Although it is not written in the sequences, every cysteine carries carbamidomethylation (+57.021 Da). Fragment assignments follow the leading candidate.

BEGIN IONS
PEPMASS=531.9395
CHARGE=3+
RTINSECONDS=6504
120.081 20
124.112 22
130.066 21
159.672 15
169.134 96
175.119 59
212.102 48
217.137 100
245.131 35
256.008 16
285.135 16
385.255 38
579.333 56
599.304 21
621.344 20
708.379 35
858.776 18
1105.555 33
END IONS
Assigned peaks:
y1	175.119
internal-PN	212.102
a2	217.137
b2	245.131
y3	385.255
y5	579.333
y6	708.379
y9	1105.555
Potential peptides:
- IMMLPNWEGHPLR (prob. 99%)
Theoretical neutral mass: 1592.7956 Da
Error: +0.7 ppm
Matched intensity: 60%
Backbone bonds with an ion: 6 of 12
Protein: NADH-quinone oxidoreductase subunit C/D (nuoC, B4EZC8)
Protein positions: 157-169
Order not fixed by the main ion series: I1-M2, M3-L4, P5-W7, G9-H10, P11-L12

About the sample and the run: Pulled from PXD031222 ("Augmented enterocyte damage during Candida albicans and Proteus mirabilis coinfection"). Species listed for the study: Candida albicans and Proteus mirabilis HI4320. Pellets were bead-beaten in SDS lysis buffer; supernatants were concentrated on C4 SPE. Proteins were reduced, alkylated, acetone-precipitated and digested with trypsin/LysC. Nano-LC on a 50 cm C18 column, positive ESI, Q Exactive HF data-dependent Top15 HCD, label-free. Proteins were proteolysed with trypsin. What were the spectra measured on? Q Exactive HF.